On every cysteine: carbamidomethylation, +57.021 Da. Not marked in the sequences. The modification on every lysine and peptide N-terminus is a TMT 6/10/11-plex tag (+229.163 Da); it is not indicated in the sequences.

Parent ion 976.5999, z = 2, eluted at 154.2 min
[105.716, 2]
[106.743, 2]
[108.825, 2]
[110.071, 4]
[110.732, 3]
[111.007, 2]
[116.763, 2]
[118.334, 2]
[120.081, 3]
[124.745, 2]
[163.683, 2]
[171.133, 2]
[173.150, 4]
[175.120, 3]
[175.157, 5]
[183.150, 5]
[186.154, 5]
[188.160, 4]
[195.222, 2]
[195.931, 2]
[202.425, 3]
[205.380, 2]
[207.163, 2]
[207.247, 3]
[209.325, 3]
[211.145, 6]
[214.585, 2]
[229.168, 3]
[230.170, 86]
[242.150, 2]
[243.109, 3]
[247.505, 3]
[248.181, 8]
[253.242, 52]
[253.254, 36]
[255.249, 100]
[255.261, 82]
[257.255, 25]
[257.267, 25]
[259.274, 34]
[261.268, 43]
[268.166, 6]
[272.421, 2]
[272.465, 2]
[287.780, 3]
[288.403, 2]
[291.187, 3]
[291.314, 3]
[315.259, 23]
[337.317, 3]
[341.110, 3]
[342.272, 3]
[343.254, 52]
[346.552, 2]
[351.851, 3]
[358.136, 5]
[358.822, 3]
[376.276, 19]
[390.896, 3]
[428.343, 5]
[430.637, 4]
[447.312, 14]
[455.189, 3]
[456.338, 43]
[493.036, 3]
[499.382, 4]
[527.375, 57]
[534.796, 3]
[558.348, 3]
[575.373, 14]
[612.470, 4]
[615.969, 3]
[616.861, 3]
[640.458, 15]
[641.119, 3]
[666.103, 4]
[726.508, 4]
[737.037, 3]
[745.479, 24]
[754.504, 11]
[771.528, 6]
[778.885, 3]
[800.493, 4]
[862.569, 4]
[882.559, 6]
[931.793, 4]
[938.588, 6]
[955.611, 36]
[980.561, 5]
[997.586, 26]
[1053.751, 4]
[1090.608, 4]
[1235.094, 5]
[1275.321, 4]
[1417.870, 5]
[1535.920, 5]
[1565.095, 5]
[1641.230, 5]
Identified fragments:
376.276	y1 +K
447.312	y2 +A
575.373	y3 +Q
745.479	y5 +GI
955.611	y7 +PL
343.254	b1 +L
456.338	b2 +L
527.375	b3 +A
640.458	b4 +I
754.504	b5 +N
882.559	b6 +Q
997.586	b7 +D
558.348	y3-17
938.588	y7-17
980.561	b7-17
315.259	a1
428.343	a2
499.382	a3
726.508	a5
268.166	int. PLG
358.136	int. NQD
455.189	int. NQDP
230.170	intact tag
Suggested sequence: LLAINQDPLGIQAK (99%)
Modified residues: only the fixed ones
Molecular formula: C83[13C]8H156N20[15N]2O24
Explained intensity: 43%
Bond coverage: 11 of 13
Order not fixed by the main ion series: P8-L9, G10-I11

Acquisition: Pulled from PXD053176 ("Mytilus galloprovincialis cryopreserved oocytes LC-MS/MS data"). The sample derives from Mytilus galloprovincialis. Conditions of this sample: material: oocytes; multiplexed conditions: seawater control, DMSO 1.5 M, ethylene glycol 1.5 M, each cryoprotectant with flash freezing or monitored slow freezing; fraction: 7. Protease for the digest: trypsin. Source instrument: LTQ Orbitrap Elite.